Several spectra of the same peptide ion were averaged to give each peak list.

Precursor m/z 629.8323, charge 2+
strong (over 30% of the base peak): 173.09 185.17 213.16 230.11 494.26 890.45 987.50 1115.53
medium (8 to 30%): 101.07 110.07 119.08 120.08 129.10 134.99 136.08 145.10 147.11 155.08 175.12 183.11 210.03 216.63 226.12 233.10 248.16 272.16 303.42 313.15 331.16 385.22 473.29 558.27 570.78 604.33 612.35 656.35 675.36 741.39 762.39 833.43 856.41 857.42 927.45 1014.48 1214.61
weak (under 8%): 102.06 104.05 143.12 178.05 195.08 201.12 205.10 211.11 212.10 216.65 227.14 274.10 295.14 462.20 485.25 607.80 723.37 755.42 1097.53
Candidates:
1) TAVPGAAAM[Oxidation]AINR (confidence 99%)
PTMs: oxidation on M9 | Backbone bonds with an ion: 8 of 12 | Residues whose order the peaks leave open: T1-A2, A7-M9, I11-N12
Peak assignments:
104.05 M immonium
145.10 a2
155.08 b2-18
173.09 b2
175.12 y1
226.12 internal PGA
272.16 b3
385.22 y3-17
473.29 y4
494.26 y10^2+
762.39 y7
833.43 y8
857.42 b10
890.45 y9
987.50 y10

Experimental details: The sample was obtained from Escherichia coli. The technique used to fragment the peptides was HCD.